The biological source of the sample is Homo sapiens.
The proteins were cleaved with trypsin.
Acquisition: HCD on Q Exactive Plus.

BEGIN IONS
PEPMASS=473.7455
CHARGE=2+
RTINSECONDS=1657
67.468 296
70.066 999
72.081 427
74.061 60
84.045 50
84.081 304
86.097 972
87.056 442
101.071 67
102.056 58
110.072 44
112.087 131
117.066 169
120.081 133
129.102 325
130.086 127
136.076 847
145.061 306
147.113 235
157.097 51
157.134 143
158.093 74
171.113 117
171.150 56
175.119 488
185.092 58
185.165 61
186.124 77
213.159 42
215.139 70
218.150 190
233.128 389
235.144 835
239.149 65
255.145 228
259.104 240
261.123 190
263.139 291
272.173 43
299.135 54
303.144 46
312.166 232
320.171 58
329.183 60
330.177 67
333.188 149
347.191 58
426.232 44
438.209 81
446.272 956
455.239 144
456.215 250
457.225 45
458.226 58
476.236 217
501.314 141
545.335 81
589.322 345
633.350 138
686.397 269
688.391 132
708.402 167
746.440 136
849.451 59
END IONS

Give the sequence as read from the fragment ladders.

The precursor sits at m/z 473.7455 with charge 2+, so the neutral mass is 945.476 Da.

y series, C-terminal end first, starting from the mass of water plus a proton (19.018):
y1 147.113: +128.095 = K
y2 218.150: +71.037 = A
y3 347.191: +129.041 = E
y4 476.236: +129.045 = E
y5 589.322: +113.086 = L/I
y6 688.391: +99.069 = V
Delta mass, final y ion to intact peptide (MH+): 258.09 = a gap consistent with E + E

b series from the N-terminal end, starting value H+ (1.007):
b2 145.061: +144.054 = tentatively G + S, order unknown
b3 259.104: +114.043 = N

From these steps alone: <144.054>NVLEEAK. Leu and Ile weigh the same, so both are written L.

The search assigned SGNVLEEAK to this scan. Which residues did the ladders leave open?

The gap of 144.054 is SG, calculated 144.053.
Whole peptide: calculated 945.477 Da, measured 945.476.

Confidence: confident
What each peak is:
m/z 72.081: imm(V)
m/z 84.045: imm(E-H2O)
m/z 84.081: imm(K-NH3)
m/z 86.097: imm(L/I)
m/z 87.056: imm(N)
m/z 102.056: imm(E)
m/z 117.066: a2
m/z 129.102: y1-H2O
m/z 130.086: y1-NH3
m/z 145.061: b2
m/z 147.113: y1
m/z 218.150: y2
m/z 259.104: b3
m/z 329.183: y3-H2O
m/z 347.191: y3
m/z 458.226: y4-H2O
m/z 476.236: y4
m/z 589.322: y5
m/z 688.391: y6